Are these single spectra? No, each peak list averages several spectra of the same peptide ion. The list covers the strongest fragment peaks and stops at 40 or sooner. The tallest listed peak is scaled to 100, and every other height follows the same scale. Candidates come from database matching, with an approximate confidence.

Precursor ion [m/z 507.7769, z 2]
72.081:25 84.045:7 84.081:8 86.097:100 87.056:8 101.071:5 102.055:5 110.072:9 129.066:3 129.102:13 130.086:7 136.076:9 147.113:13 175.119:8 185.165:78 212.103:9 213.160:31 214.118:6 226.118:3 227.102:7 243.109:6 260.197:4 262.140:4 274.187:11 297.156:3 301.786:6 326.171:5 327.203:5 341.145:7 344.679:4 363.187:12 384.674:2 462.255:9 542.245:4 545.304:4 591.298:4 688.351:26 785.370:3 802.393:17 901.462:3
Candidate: IVNPEVTDK
Estimated probability: 99%
PTMs: none
Molecular formula: C44H75N11O16
Calculated mass: 1013.5393 Da
Share of listed intensity explained: 85%
Backbone bonds with an ion: 8 of 8
From protein: Bifunctional NAD(P)H-hydrate repair enzyme Nnr (nnr, P31806)
Location: 497-505
Species: Escherichia coli
Residues the ladder does not order: none
Peak identities:
- 86.097: immonium L/I
- 185.165: a2
- 213.160: b2
- 688.351: y6
- 72.081: immonium V
- 802.393: y7
- 129.102: y1-H2O
- 147.113: y1
- 363.187: y3
- 212.103: NP internal
- 462.255: y4
- 84.081: immonium K-NH3
- 87.056: immonium N
- 341.145: NPE internal
- 84.045: immonium E-H2O
- 130.086: y1-NH3
- 227.102: PE internal
- 214.118: VN internal
- 326.171: PEV internal
- 327.203: b3
- 102.055: immonium E
- 542.245: PEVTD internal
- 344.679: y6^2
- 262.140: y2
- 591.298: y5
- 901.462: y8
- 785.370: y7-NH3

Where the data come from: The sample was sourced from Escherichia coli. MS2 fragmentation method: HCD.